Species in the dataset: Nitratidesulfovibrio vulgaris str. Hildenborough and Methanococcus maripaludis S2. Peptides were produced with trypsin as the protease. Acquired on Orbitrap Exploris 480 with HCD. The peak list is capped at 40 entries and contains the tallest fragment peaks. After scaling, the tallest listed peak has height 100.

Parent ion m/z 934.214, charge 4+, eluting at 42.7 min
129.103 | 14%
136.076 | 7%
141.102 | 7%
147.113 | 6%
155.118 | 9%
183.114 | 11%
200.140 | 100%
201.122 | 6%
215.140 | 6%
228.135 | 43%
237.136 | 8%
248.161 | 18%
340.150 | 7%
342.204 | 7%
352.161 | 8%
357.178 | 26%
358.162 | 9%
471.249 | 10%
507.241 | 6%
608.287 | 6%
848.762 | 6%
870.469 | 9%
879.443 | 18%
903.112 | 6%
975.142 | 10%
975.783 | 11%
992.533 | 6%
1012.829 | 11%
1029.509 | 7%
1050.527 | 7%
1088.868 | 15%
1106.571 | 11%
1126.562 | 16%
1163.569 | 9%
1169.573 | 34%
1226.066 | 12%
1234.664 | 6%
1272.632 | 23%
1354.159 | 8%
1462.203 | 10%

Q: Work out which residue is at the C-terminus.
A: Lysine [K].

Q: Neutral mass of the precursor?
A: 3732.827 Da, where the mass equals 4 times (m/z − 1.00728).

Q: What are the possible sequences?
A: NIEIDLLSEYPFKDSWSNSNFKNIGTLTSGDTK (near certain)

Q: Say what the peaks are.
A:
y1-H2O: 129.103
imm. Y: 136.076
y1: 147.113
internal LS-H2O: 183.114
a2: 200.140
internal LS: 201.122
internal TL: 215.140
b2: 228.135
y2: 248.161
b3-NH3: 340.150
internal IDL: 342.204
b3: 357.178
internal EID: 358.162
internal IEID: 471.249
y5: 507.241
y6: 608.287
y23^3: 848.762
y9: 879.443
y24^3: 903.112
y26^3: 975.142
y10: 992.533
y27^3: 1012.829
y28^3: 1050.527
y29^3: 1088.868
y11: 1106.571
y30^3: 1126.562
y31^3: 1169.573
y12: 1234.664
y23^2: 1272.632
y24^2: 1354.159
y26^2: 1462.203

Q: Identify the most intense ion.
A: You are looking at a2 at m/z 200.140, which corresponds to the first 2 residues (NI), charge 1+, minus CO.

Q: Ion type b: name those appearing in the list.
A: b2 and b3.

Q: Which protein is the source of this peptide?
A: Uncharacterized protein (MMP1021, Q6LYH0, Methanococcus maripaludis), residues 295 to 327.

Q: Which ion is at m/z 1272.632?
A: mz=1272.632; ion=y23^2; description=the last 23 residues (PFKDSWSNSNFKNIGTLTSGDTK), charge 2+